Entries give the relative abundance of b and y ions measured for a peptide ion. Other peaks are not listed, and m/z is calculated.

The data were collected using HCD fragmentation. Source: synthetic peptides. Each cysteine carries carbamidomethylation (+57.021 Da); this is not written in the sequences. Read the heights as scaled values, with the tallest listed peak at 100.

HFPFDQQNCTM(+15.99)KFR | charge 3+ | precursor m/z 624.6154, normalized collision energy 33
175.119 18 y1
285.135 100 b2
322.187 14 y2
322.645 3 b5++
386.674 2 b6++
429.702 3 y6++
450.282 6 y3
486.723 2 y7++
529.256 9 b4
550.752 3 y8++
614.782 4 y9++
644.283 11 b5
672.295 8 y10++
698.365 7 y5
745.829 8 y11++
772.341 8 b6
794.356 50 y12++
858.396 13 y6
867.890 7 y13++
900.400 4 b7
972.439 13 y7
1014.443 2 b8
1100.498 5 y8
1228.556 3 y9
1343.583 4 y10
1490.651 2 y11

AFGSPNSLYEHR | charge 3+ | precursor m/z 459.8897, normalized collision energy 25
175.119 4 y1
219.113 18 b2
276.134 2 b3
302.646 2 y4++
312.178 8 y2
402.704 1 y6++
441.220 7 y3
508.251 100 y8++
551.767 13 y9++
580.278 74 y10++
604.284 24 y4
653.812 13 y11++
661.294 2 b7
717.368 7 y5
804.400 11 y6
918.443 7 y7
1015.496 5 y8

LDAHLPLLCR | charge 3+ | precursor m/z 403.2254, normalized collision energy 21
175.119 3 y1
219.111 2 b4++
224.620 4 y3++
229.118 7 b2
275.653 5 b5++
324.179 6 b6++
329.689 39 y5++
335.150 17 y2
380.721 2 b7++
386.231 3 y6++
437.214 35 b4
448.234 41 y3
454.760 10 y7++
490.279 24 y8++
547.792 100 y9++
550.298 17 b5
561.318 12 y4
647.351 10 b6
658.370 57 y5
760.435 10 b7
771.455 9 y6

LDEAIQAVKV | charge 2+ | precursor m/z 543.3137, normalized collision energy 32
118.086 5 y1
229.118 100 b2
246.181 89 y2
329.218 3 y6++
345.250 17 y3
358.161 34 b3
416.287 32 y4
429.198 48 b4
542.282 7 b5
544.345 43 y5
657.429 45 y6
670.341 3 b6
728.466 41 y7
741.378 10 b7
857.509 65 y8
972.536 68 y9

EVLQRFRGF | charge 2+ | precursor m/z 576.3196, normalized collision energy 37
166.086 42 y1
223.108 27 y2
229.118 100 b2
341.693 6 y5++
342.202 8 b3
379.209 29 y3
405.722 10 y6++
462.264 25 y7++
465.269 54 b7++
493.780 62 b8++
511.798 81 y8++
526.277 67 y4
626.362 17 b5
682.378 6 y5
773.430 6 b6
810.437 8 y6
923.521 19 y7

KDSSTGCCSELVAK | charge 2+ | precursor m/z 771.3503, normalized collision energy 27
147.113 43 y1
218.150 100 y2
244.129 27 b2
317.218 37 y3
331.161 12 b3
418.193 6 b4
430.302 24 y4
492.181 2 b9++
519.241 14 b5
556.703 24 b10++
559.345 5 y5
562.757 3 y10++
576.262 5 b6
613.245 30 b11++
646.377 9 y6
649.789 3 y12++
662.779 9 b12++
698.298 8 b13++
707.303 3 y13++
736.293 10 b7
806.408 15 y7
896.324 6 b8
966.438 11 y8
983.356 3 b9
1023.460 41 y9
1112.398 41 b10
1124.507 25 y10
1211.539 18 y11
1225.482 60 b11
1298.572 42 y12
1324.551 72 b12
1395.588 34 b13
1413.599 56 y13

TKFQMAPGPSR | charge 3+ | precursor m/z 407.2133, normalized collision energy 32
175.119 20 y1
180.106 2 y3++
230.150 4 b2
257.143 19 y5++
262.151 2 y2
359.204 14 y3
377.218 2 b3
416.225 30 y4
505.277 7 b4
513.278 100 y5
584.315 3 y6
636.317 4 b5
707.354 1 b6

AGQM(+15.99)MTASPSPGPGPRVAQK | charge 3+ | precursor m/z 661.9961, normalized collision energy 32
129.066 10 b2
147.113 13 y1
257.124 47 b3
275.171 2 y2
346.208 3 y3
404.160 20 b4
426.756 16 y8++
455.267 8 y9++
503.793 100 y10++
535.200 3 b5
547.309 16 y11++
595.836 85 y12++
636.248 3 b6
639.352 81 y13++
674.870 48 y14++
725.394 73 y15++
790.914 33 y16++
852.505 20 y8
855.409 8 b18++
864.432 34 y17++
909.526 13 y9
1006.579 40 y10
1093.611 6 y11
1190.664 22 y12
1277.696 3 y13

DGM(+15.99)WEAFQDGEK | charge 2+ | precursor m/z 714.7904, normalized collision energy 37
147.113 42 y1
173.056 24 b2
320.091 100 b3
333.177 96 y3
448.204 69 y4
462.209 6 y8++
506.170 3 b4
576.262 33 y5
635.213 3 b5
723.331 53 y6
794.368 77 y7
923.411 50 y8
1109.490 28 y9

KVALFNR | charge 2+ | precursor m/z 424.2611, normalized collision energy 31
175.119 8 y1
228.171 5 b2
289.162 3 y2
299.208 1 b3
436.230 9 y3
549.314 16 y4
620.352 100 y5
719.420 50 y6

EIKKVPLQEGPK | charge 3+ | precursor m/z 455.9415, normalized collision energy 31
147.113 32 y1
243.134 4 b2
244.166 24 y2
250.166 2 b4++
279.648 3 y5++
301.187 52 y3
384.716 100 y7++
404.768 6 b7++
430.230 34 y4
434.250 5 y8++
498.298 9 y9++
499.324 7 b4
533.319 2 b9++
558.288 70 y5
561.830 4 b10++
562.345 37 y10++
598.392 10 b5
610.356 11 b11++
671.372 41 y6
768.425 70 y7
867.493 9 y8
995.588 4 y9